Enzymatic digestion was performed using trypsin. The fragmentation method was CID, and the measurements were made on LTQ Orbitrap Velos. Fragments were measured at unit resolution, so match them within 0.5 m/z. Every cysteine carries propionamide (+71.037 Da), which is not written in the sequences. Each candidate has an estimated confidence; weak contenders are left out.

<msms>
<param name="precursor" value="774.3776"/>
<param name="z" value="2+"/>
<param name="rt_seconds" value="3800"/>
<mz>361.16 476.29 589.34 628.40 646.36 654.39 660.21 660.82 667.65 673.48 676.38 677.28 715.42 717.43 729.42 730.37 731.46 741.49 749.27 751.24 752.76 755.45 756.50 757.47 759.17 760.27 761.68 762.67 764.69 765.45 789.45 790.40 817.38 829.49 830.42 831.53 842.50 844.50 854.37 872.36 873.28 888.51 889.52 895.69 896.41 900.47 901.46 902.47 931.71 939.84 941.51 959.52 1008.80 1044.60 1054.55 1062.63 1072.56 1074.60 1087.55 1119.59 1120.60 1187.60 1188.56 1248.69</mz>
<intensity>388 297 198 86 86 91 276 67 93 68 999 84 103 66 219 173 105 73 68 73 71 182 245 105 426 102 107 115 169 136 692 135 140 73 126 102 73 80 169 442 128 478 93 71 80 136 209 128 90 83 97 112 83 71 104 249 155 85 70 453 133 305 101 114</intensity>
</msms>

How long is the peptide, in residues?
Residue count: 13.

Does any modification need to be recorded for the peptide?
No, none.

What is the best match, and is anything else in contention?
IDAEGCVISLDWR, secure, 99%

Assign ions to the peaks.
361.16 y2 | 476.29 y3 | 589.34 y4 | 660.21 b6 | 660.82 y11^2 | 676.38 y5 | 677.28 y5+i | 741.49 b7-H2O | 789.45 y6 | 790.40 y6+i | 854.37 b8-H2O | 872.36 b8 | 873.28 b8+i | 888.51 y7 | 889.52 y7+i | 941.51 b9-H2O | 959.52 b9 | 1054.55 b10-H2O | 1062.63 y8 | 1072.56 b10 | 1119.59 y9 | 1120.60 y9+i | 1187.60 b11 | 1188.56 b11+i | 1248.69 y10

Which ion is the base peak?
What appears at m/z 676.38 is y5, namely the last 5 residues (SLDWR), charge 1+.

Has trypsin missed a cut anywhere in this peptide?
No.

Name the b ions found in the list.
b6, b8, b9, b10 and b11.